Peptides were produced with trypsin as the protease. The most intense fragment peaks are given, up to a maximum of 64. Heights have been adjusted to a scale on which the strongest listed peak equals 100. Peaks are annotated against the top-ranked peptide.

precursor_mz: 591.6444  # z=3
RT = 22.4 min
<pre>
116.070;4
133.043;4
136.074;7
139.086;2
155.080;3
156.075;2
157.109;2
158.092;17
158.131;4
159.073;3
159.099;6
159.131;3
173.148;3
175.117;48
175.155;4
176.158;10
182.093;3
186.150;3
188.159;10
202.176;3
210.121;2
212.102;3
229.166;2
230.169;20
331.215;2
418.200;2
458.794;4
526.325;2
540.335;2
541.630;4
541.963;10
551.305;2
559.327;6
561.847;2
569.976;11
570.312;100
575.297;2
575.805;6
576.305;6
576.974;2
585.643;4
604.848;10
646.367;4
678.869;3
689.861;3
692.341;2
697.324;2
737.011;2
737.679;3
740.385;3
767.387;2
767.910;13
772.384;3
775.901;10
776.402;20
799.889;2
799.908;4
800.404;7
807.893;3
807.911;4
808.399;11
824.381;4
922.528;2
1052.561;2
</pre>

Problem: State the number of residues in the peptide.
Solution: Peptide length = 10 residues.

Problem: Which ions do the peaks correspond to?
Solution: imm. Y (136.074), y1-H2O (157.109), y1-NH3 (158.092), y1 (175.117), tag ion (230.169), b1 (331.215), y3 (418.200), b4++ (458.794), b5++ (540.335), b3 (559.327), precursor-CH4SO+++ (570.312), precursor-H2O+++ (585.643), b6++ (604.848), b9++ (799.908), b9++ isotope (800.404)

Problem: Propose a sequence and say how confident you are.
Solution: (+229.16)-TLDK(+229.16)YEM(+15.99)QDR (prob. 99%)